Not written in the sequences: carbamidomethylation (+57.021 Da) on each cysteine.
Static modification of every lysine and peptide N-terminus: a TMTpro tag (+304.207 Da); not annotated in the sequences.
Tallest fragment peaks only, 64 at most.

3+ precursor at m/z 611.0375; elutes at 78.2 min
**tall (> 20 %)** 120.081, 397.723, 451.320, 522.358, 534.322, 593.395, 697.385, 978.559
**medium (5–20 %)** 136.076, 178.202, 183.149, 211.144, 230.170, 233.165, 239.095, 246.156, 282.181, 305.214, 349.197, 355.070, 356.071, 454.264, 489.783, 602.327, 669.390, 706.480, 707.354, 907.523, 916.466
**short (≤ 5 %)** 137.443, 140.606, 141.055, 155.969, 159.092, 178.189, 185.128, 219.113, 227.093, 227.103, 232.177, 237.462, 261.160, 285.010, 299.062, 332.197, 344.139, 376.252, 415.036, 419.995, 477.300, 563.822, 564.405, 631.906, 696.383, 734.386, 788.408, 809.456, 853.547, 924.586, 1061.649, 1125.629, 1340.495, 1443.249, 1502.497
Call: ATGYPLAFIAAK (99%)
Elemental formula: C75[13C]14H141N15[15N]4O21 | Source protein: Carbamoyl-phosphate synthase [ammonia], mitochondrial (Cps1, Q8C196) | Species: Mus musculus | Precursor neutral mass: 1830.091 Da
Fragment matches:
m/z 120.081: imm. F
m/z 136.076: imm. Y
m/z 183.149: PL-CO internal
m/z 185.128: LA internal
m/z 211.144: PL internal
m/z 219.113: AF internal
m/z 233.165: FI-CO internal
m/z 261.160: FI internal
m/z 282.181: PLA internal
m/z 305.214: cleaved tag
m/z 332.197: LAF internal
m/z 376.252: b1
m/z 451.320: y1
m/z 477.300: b2
m/z 522.358: y2
m/z 534.322: b3
m/z 593.395: y3
m/z 669.390: y10-NH3++
m/z 697.385: b4
m/z 706.480: y4
m/z 853.547: y5
m/z 907.523: b6
m/z 924.586: y6
m/z 978.559: b7
m/z 1125.629: b8

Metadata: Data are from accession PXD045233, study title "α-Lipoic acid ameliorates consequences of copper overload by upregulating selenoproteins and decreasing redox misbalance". Organism(s): Mus musculus. Proteins were cut into peptides with trypsin. Spectra were acquired by HCD fragmentation.